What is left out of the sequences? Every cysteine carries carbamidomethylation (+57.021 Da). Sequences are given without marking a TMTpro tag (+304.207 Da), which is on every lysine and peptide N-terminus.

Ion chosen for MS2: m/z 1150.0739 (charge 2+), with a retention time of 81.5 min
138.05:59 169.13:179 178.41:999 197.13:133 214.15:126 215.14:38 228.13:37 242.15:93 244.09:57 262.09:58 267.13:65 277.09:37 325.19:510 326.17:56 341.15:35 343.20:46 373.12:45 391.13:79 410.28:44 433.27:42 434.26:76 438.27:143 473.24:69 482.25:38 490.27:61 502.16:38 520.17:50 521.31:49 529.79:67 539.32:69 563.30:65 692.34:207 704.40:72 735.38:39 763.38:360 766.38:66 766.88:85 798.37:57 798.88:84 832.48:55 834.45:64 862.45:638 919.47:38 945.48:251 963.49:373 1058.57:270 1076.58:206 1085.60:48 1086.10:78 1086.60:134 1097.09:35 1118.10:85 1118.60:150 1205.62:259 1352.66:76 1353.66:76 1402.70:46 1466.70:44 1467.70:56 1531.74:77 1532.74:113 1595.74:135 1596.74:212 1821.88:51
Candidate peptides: {"EEEAVTIEM(ox)NEPVQLTF": "99%"}
Molecular formula: C94[13C]7H160N20[15N]2O36S
Calculated monoisotopic mass: 2298.1262 Da
Mass error: +3.1 ppm
Matched intensity: 61%
Protein: Proliferating cell nuclear antigen (PCNA, P12004)
Taxon: Homo sapiens
Termini: one end was not made by the enzyme
Order not fixed by the main ion series: P12-L15, T16-F17
Peak identities:
- y2, 267.13
- int PVQ, 325.19
- int EPV, 326.17
- int NEP, 341.15
- int QLT, 343.20
- int EM(ox)N-H2O, 373.12
- int EM(ox)N, 391.13
- b1, 434.26
- int PVQL, 438.27
- y4-H2O, 490.27
- int EM(ox)NE, 520.17
- int PVQLT, 539.32
- b2, 563.30
- b3, 692.34
- y6, 704.40
- a4, 735.38
- b4, 763.38
- a5, 834.45
- b5, 862.45
- b6-H2O, 945.48
- b6, 963.49
- b7-H2O, 1058.57
- b7, 1076.58
- b8, 1205.62
- b9, 1352.66
- b9 13C, 1353.66
- b10-CH4SO, 1402.70
- b10, 1466.70
- b10 13C, 1467.70
- b11-CH4SO, 1531.74
- b11-CH4SO 13C, 1532.74
- b11, 1595.74
- b11 13C, 1596.74

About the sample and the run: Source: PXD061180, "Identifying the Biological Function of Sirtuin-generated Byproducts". Origin (species): Homo sapiens. Sample details: strain: HCT116; material: cell lysate; extract: soluble fraction after 48-58 °C heat gradient; multiplexed treatments: water control, O-acetyl-ADP-ribose, ADP-ribose, nicotinamide, NAD, AMP (1 mM each). Cleaved with trypsin. Instrument = Orbitrap Fusion Lumos; fragmentation = HCD.